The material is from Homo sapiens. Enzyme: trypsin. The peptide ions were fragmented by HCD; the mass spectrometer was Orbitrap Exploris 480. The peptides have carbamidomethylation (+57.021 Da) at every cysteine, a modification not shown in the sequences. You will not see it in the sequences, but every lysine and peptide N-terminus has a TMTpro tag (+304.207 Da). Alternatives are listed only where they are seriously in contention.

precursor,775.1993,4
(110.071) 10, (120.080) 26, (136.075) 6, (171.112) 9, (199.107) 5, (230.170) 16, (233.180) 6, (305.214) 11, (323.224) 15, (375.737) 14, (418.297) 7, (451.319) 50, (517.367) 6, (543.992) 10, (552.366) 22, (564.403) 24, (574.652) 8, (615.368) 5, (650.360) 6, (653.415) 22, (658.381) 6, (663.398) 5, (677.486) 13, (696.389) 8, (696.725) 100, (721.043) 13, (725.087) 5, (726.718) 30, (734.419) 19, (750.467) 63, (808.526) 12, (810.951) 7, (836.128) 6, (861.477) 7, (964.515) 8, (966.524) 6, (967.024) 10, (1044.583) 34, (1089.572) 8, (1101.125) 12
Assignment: KDEKTDTLEDLFPTTK (confidence 0.99)
Mods: only the fixed ones | Elemental formula: C114[13C]28H233N23[15N]8O43 | Error: -0.6 ppm | Share of listed intensity explained: 63% | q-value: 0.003 | From protein: X-ray repair cross-complementing protein 5 (XRCC5, P13010) | Residues whose order the peaks leave open: K1-D6, T7-L8
Labelled peaks: y1 = 451.32, y2 = 552.37, y3 = 653.42, y4 = 750.47, y4^2+ = 375.74, b6^3+ = 543.99, b8^3+ = 615.37, b9^3+ = 658.38, b10^2+ = 1044.58, b10^3+ = 696.73, b11^2+ = 1101.13, b11^3+ = 734.42, internal PT-CO = 171.11, internal PT = 199.11, internal EKT = 663.40, immonium F = 120.08, intact tag = 305.21